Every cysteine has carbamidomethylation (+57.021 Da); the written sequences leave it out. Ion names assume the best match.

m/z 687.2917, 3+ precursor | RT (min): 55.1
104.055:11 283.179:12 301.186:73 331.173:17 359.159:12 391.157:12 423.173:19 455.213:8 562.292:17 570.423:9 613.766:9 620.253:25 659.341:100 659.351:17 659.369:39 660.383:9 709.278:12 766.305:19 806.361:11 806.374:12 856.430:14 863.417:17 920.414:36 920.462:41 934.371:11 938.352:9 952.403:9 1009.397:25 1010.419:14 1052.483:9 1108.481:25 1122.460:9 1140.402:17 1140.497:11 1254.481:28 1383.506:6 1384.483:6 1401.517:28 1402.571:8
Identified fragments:
* 301.186 = y3 +PGK
* 562.292 = y6 +GGF
* 659.351 = y7 +P
* 806.374 = y8 +M(ox)
* 863.417 = y9 +G
* 920.414 = y10 +G
* 1108.481 = y12 +GM
* 423.173 = b3 +MYQ
* 766.305 = b8
* 1009.397 = b11 +GEG
* 1254.481 = b14 +MGG
* 1401.517 = b15 +M(ox)
* 856.430 = y10-CH4SO
* 620.253 = b6-H2O
* 934.371 = b10-H2O
* 1383.506 = b15-H2O
* 1384.483 = b15-NH3
* 104.055 = immonium M
Putative peptide: MYQASGAGGEGMGGM(ox)PGGFPGK
How sure: high
Alternative assignments: -
Share of listed intensity explained: 51%
Bonds covered: 10 of 21
Organism: Fasciola hepatica
Precursor neutral mass: 2058.853 Da
Stretches of unproven order: M1-Q3, A4-G8, G9-E10, G17-F19, P20-K22

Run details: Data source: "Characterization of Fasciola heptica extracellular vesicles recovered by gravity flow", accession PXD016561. Material from Fasciola hepatica was analysed. Conditions of this sample: material: extracellular vesicles from excretory-secretory products; time: adult stage, 5 h culture; extract: gravity flow dialysis isolation. Digestion protease: trypsin.